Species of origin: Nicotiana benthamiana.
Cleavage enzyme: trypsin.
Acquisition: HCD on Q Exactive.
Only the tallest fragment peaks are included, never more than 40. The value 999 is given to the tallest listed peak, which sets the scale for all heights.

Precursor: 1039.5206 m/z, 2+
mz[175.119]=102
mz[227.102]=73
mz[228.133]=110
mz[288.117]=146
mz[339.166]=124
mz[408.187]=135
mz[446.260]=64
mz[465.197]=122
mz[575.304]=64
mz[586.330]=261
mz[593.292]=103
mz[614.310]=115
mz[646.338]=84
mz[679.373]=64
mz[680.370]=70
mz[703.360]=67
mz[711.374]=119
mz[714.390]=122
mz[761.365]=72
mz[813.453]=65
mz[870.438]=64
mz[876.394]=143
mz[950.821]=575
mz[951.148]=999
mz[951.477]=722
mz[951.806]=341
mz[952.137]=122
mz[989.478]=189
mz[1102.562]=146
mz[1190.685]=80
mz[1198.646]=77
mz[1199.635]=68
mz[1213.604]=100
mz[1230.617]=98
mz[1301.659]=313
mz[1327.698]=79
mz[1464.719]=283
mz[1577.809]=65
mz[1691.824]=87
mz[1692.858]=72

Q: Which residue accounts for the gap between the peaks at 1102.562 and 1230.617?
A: Peak-to-peak difference 128.055; matches glutamine (Q), residue mass 128.059.

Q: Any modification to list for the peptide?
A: Negative.

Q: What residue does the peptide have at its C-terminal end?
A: K (lysine).

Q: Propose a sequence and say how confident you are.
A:
#1 TADVNLYAQLIDDAEGLEK (0.99)

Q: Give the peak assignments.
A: 288.117: b3 | 446.260: y4 | 575.304: y5 | 614.310: b6 | 646.338: y6 | 761.365: y7 | 876.394: y8 | 989.478: y9 | 1102.562: y10 | 1213.604: y11-17 | 1230.617: y11 | 1301.659: y12 | 1464.719: y13 | 1577.809: y14 | 1691.824: y15

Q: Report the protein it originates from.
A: Importin subunit alpha (LOC104230559, A0A1U7X496, Nicotiana sylvestris), residues 452 to 470 (other genes whose proteins hold it: 1).

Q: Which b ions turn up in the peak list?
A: b3 and b6.

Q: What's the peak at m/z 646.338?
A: mz=646.338; ion=y6; description=the last 6 residues (AEGLEK), charge 1+

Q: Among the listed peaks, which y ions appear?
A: y4, y5, y6, y7, y8, y9, y10, y11, y12, y13, y14 and y15.